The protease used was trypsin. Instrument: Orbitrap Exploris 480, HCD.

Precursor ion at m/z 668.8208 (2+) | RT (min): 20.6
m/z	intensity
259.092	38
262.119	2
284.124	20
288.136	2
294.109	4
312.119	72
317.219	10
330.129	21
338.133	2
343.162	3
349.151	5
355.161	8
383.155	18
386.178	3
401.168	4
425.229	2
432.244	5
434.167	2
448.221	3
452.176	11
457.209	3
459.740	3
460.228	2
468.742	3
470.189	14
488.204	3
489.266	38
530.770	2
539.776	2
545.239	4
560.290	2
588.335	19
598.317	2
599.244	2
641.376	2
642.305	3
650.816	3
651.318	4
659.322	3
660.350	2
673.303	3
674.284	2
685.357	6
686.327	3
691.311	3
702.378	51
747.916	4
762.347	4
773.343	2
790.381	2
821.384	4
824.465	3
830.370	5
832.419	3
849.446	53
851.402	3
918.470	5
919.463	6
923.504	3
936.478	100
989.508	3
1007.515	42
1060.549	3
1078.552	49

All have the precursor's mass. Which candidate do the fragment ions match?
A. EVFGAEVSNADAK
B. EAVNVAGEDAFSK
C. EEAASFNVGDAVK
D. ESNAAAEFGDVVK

Option C, EEAASFNVGDAVK. Counting the matched b and y ions gives 0 for A, 0 for B, 15 for C and 0 for D.

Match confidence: very strong, 99%
Assignments:
317.219	y3+
432.244	y4+
489.266	y5+
588.335	y6+
702.378	y7+
849.446	y8+
425.229	y8++
936.478	y9+
468.742	y9++
1007.515	y10+
1078.552	y11+
539.776	y11++
259.092	b2+
330.129	b3+
401.168	b4+
685.357	y7-NH3+
832.419	y8-NH3+
918.470	y9-H2O+
459.740	y9-H2O++
460.228	y9-NH3++
989.508	y10-H2O+
1060.549	y11-H2O+
530.770	y11-H2O++
312.119	b3-H2O+
383.155	b4-H2O+
470.189	b5-H2O+
830.370	b8-H2O+
262.119	int(FN)
343.162	int(VGDA)
349.151	int(SFN)
448.221	int(SFNV)